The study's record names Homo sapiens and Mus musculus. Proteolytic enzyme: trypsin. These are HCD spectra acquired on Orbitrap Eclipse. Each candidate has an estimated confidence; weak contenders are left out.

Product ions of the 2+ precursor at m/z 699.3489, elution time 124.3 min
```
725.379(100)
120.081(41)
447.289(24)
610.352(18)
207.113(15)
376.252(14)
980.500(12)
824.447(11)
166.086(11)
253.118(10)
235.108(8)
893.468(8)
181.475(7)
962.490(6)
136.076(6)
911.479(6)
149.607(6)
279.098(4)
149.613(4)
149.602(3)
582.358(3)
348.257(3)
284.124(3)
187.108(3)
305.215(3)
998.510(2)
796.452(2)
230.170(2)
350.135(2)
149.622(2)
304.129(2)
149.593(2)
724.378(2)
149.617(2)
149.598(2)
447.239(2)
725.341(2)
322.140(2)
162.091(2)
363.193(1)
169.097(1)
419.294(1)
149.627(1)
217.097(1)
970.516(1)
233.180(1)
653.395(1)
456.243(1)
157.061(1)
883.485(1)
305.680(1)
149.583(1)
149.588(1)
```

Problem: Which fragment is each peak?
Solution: immonium F = 120.081; immonium Y = 136.076; y1 = 166.086; VS-H2O internal = 169.097; VS internal = 187.108; y2-H2O = 235.108; y2 = 253.118; YD internal = 279.098; SSF-H2O internal = 304.129; intact tag = 305.215; SSF internal = 322.140; a1 = 348.257; AYD internal = 350.135; b1 = 376.252; a2 = 419.294; b2 = 447.289; a3 = 582.358; b3 = 610.352; b4 = 725.379; a5 = 796.452; b5 = 824.447; a6 = 883.485; b6-H2O = 893.468; b6 = 911.479; a7 = 970.516; b7-H2O = 980.500; b7 = 998.510

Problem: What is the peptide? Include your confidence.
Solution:
- [TMTpro]-AAYDVSSFSF (99%)